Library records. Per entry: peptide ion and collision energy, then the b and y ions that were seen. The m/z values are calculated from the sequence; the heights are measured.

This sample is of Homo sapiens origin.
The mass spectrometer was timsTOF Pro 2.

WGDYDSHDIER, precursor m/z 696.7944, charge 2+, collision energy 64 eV
(175.12,22) y1|(244.11,16) b2|(304.16,34) y2|(359.14,29) b3|(417.25,56) y3|(522.20,14) b4
(532.27,62) y4|(637.23,2) b5|(669.33,29) y5|(756.36,100) y6|(861.32,7) b7|(871.39,59) y7
(976.34,2) b8|(1034.45,16) y8|(1089.43,14) b9|(1149.48,21) y9|(1206.50,42) y10|(1218.47,5) b10

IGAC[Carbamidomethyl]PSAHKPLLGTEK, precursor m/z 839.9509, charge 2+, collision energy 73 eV
(242.15,55) b3|(276.16,50) y2|(377.20,53) y3|(402.18,60) b4|(434.22,53) y4|(547.31,38) y5
(586.27,51) b6|(657.30,37) b7|(660.39,45) y6|(757.45,57) y7|(794.36,66) b8|(885.54,32) y8
(922.46,100) b9|(1019.51,42) b10|(1022.60,34) y9|(1093.64,56) y10|(1132.59,42) b11|(1180.67,27) y11
(1245.68,10) b12|(1277.72,56) y12|(1302.70,24) b13|(1565.81,21) y15

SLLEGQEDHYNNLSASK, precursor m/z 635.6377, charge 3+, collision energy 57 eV
(201.12,50) b2|(234.14,86) y2|(253.15,3) y5(2+)|(305.18,40) y3|(314.21,24) b3|(392.21,100) y4
(443.25,1) b4|(448.73,8) y8(2+)|(500.27,6) b5|(505.23,8) b9(2+)|(505.30,35) y5|(517.26,16) y9(2+)
(574.77,18) y10(2+)|(586.76,7) b10(2+)|(619.34,28) y6|(628.33,6) b6|(639.29,8) y11(2+)|(643.79,4) b11(2+)
(700.81,3) b12(2+)|(703.32,8) y12(2+)|(731.83,44) y13(2+)|(733.38,53) y7|(757.35,10) b13(2+)|(796.35,43) y14(2+)
(800.87,4) b14(2+)|(836.38,4) b15(2+)|(852.89,24) y15(2+)|(896.45,68) y8|(909.44,5) y16(2+)|(1009.46,4) b9
(1033.51,29) y9|(1148.53,26) y10|(1172.52,6) b10|(1277.58,21) y11|(1286.56,6) b11|(1400.61,6) b12
(1405.63,3) y12|(1462.66,13) y13|(1513.69,2) b13|(1591.70,3) y14|(1704.78,1) y15

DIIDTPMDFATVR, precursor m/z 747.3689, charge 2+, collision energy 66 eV
(175.12,49) y1|(229.12,62) b2|(342.20,51) b3|(375.24,17) y3|(446.27,23) y4|(457.23,31) b4
(558.28,54) b5|(593.34,65) y5|(655.33,61) b6|(708.37,78) y6|(839.41,42) y7|(936.46,100) y8
(1037.51,42) y9|(1152.54,8) y10|(1265.62,83) y11

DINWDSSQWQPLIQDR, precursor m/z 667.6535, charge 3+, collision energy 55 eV
(175.12,14) y1|(229.12,19) b2|(290.15,11) y2|(343.16,30) b3|(418.20,15) y3|(529.24,16) b4
(531.29,35) y4|(592.31,9) y9(2+)|(644.27,20) b5|(644.37,19) y5|(731.30,15) b6|(741.43,100) y6
(818.33,16) b7|(869.48,19) y7|(946.39,11) b8|(1055.56,12) y8|(1132.47,24) b9|(1183.62,3) y9
(1260.53,9) b10|(1357.69,11) y11|(1472.71,12) y12

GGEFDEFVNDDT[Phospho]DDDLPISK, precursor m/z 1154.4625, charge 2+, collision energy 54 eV
(115.05,29) b2|(147.11,42) y1|(234.14,52) y2|(347.23,24) y3|(444.28,100) y4|(506.19,35) b5
(557.37,24) y5|(635.23,26) b6|(672.39,12) y6|(787.42,41) y7|(881.37,31) b8|(902.45,44) y8
(1083.46,23) y9|(1198.49,6) y10|(1427.56,13) y12|(1526.63,21) y13

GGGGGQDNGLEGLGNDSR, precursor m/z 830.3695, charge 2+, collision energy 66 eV
(229.09,20) b4|(262.15,100) y2|(286.11,10) b5|(377.18,25) y3|(414.17,11) b6|(491.22,8) y4
(529.20,26) b7|(548.24,60) y5|(643.24,8) b8|(661.33,23) y6|(700.26,5) b9|(718.35,79) y7
(813.35,5) b10|(847.39,62) y8|(942.39,10) b11|(960.47,19) y9|(999.41,5) b12|(1017.50,43) y10
(1112.50,9) b13|(1131.54,27) y11|(1169.52,5) b14|(1246.57,20) y12|(1374.62,9) y13|(1398.59,4) b16
(1431.65,3) y14

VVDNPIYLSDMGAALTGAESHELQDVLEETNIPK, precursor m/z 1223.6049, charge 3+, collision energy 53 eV
(147.11,31) y1|(199.14,78) b2|(314.17,86) b3|(357.25,70) y3|(428.21,100) b4|(471.29,68) y4
(525.27,76) b5|(572.34,64) y5|(638.35,63) b6|(701.38,32) y6|(764.40,47) y13(2+)|(801.41,55) b7
(830.43,59) y7|(832.93,53) y14(2+)|(876.44,63) y15(2+)|(914.50,43) b8|(943.51,71) y8|(1004.99,74) y18(2+)
(1042.58,88) y9|(1055.52,93) y19(2+)|(1071.51,19) b21(2+)|(1112.06,23) y20(2+)|(1147.58,53) y21(2+)|(1157.60,55) y10
(1183.10,65) y22(2+)|(1211.61,62) y23(2+)|(1247.60,57) b11|(1277.13,36) y24(2+)|(1285.66,29) y11|(1334.64,10) y25(2+)
(1398.75,54) y12|(1434.70,43) y27(2+)|(1446.69,54) b14|(1516.23,34) y28(2+)|(1527.79,21) y13|(1599.76,38) b30(2+)
(1664.85,42) y14|(1735.84,18) y32(2+)|(1751.88,10) y15|(1880.92,19) y16

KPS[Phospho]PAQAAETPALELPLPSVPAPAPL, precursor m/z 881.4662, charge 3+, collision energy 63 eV
(226.15,24) b2|(229.15,100) y2|(300.19,22) y3|(345.15,22) b6(2+)|(380.67,25) b7(2+)|(397.24,37) y4
(416.19,20) b8(2+)|(468.28,21) y5|(480.71,35) b9(2+)|(531.24,21) b10(2+)|(561.24,19) b5|(565.33,82) y6
(579.76,20) b11(2+)|(615.28,42) b12(2+)|(664.40,26) y7|(671.82,20) b13(2+)|(689.30,15) b6|(736.35,58) b14(2+)
(751.43,15) y8|(760.34,25) b7|(792.89,27) b15(2+)|(831.38,37) b8|(841.41,20) b16(2+)|(848.49,16) y9
(946.48,16) b18(2+)|(960.42,15) b9|(961.57,3) y10|(1058.62,62) y11|(1061.47,63) b10|(1123.58,17) b22(2+)
(1158.52,13) b11|(1171.71,28) y12|(1207.62,18) b24(2+)|(1229.56,23) b12|(1342.64,8) b13|(1413.84,7) y14
(1471.68,13) b14|(1581.93,9) y16|(1584.77,36) b15|(1794.90,20) b17

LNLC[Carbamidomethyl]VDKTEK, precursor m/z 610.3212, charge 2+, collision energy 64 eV
(228.13,48) b2|(276.16,26) y2|(341.22,57) b3|(377.20,31) y3|(505.30,48) y4|(600.32,33) b5
(620.33,89) y5|(719.39,29) y6|(879.42,100) y7|(944.49,9) b8|(992.51,50) y8|(1106.55,19) y9

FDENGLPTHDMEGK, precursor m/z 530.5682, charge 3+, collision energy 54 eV
(204.13,62) y2|(263.10,37) b2|(333.18,100) y3|(358.66,21) y6(2+)|(409.18,43) y7(2+)|(457.71,56) y8(2+)
(464.22,41) y4|(506.23,7) b9(2+)|(563.21,38) b5|(579.24,61) y5|(716.30,39) y6|(817.35,70) y7
(914.40,24) y8|(1027.49,23) y9|(1084.51,33) y10|(1198.55,19) y11

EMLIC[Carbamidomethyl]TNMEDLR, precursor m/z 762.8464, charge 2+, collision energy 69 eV
(261.09,66) b2|(288.20,69) y2|(374.17,37) b3|(403.23,68) y3|(487.26,23) b4|(532.27,15) y4
(663.31,7) y5|(777.36,43) y6|(878.40,37) y7|(1038.43,100) y8|(1122.46,8) b9|(1151.52,62) y9
(1264.60,32) y10|(1395.64,3) y11

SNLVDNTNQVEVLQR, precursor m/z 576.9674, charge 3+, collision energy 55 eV
(175.12,23) y1|(202.08,38) b2|(303.18,33) y2|(315.17,16) b3|(414.23,24) b4|(416.26,66) y3
(515.33,56) y4|(529.26,18) b5|(644.37,100) y5|(743.44,26) y6|(744.35,4) b7|(858.40,15) b8
(871.50,36) y7|(985.54,14) y8|(1315.66,17) y11|(1414.73,3) y12

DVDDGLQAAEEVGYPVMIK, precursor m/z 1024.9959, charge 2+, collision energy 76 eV
(260.20,54) y2|(330.13,49) b3|(391.24,48) y3|(445.16,42) b4|(490.31,7) y4|(502.18,40) b5
(587.36,100) y5|(615.26,50) b6|(743.32,42) b7|(750.42,36) y6|(807.44,54) y7|(814.36,100) b8
(885.39,59) b9|(906.51,17) y8|(1035.55,30) y9|(1143.48,9) b11|(1164.60,46) y10|(1235.63,44) y11
(1242.55,7) b12|(1306.67,27) y12|(1434.73,47) y13|(1462.63,28) b14|(1547.81,35) y14|(1604.84,30) y15
(1834.89,17) y17